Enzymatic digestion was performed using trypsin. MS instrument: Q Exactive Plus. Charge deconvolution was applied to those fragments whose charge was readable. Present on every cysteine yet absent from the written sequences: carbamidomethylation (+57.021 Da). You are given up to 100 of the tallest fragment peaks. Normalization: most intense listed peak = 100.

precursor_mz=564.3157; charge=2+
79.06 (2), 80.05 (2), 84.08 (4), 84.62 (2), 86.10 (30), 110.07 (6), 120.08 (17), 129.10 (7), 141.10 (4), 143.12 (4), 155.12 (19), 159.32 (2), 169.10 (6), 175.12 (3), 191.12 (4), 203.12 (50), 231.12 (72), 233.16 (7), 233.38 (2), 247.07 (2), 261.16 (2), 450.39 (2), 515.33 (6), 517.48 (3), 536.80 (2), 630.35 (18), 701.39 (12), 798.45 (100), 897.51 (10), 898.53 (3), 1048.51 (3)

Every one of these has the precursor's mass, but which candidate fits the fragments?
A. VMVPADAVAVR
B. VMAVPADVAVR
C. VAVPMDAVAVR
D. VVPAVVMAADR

Option A: VMVPADAVAVR. b and y ions with a match: 7 for A, 4 for B, 3 for C and 1 for D.

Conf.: confident, 99%
Peak assignments: 141.10 is int. PA-28; 169.10 is int. PA; 175.12 is y1; 203.12 is a2; 231.12 is b2; 515.33 is y5; 630.35 is y6; 701.39 is y7; 798.45 is y8; 897.51 is y9